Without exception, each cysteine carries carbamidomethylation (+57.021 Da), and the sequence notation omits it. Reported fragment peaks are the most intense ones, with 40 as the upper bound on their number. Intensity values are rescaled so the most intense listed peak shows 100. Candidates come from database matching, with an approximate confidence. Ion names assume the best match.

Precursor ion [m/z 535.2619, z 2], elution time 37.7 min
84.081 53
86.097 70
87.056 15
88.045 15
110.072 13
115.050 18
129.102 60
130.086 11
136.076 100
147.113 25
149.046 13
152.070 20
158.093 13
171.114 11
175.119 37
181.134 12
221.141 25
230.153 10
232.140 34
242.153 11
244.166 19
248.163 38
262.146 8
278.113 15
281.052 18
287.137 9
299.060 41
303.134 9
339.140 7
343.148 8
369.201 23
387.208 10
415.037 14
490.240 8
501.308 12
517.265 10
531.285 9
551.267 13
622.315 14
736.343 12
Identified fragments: 147.113 y1 | 248.163 y2 | 551.267 y5 | 622.315 y6 | 736.343 y7 | 171.114 b2 | 129.102 y1-H2O | 130.086 y1-NH3 | 230.153 y2-H2O | 84.081 K-NH3 immonium | 86.097 L/I immonium | 87.056 N immonium | 136.076 Y immonium
Best match: LGYNASTDTK 99%
Mods: none
Formula: C45H72N12O18
Precursor error: +0.5 ppm
Matched intensity: 50%
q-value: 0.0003
Protein's organism: Streptococcus pneumoniae
Measured neutral mass: 1068.509 Da
Order not shown by the fragments: L1-G2, S6-D8

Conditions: The study's record names Streptococcus pneumoniae TIGR4 and Streptococcus pneumoniae D39. Sample details: strain: TIGR4; genotype: wild type; material: cell lysate; extract: size-exclusion fractions 4-5, >10 kDa, SDS-PAGE band. Protease for the digest: trypsin. The experiment used Q Exactive HF as its mass spectrometer.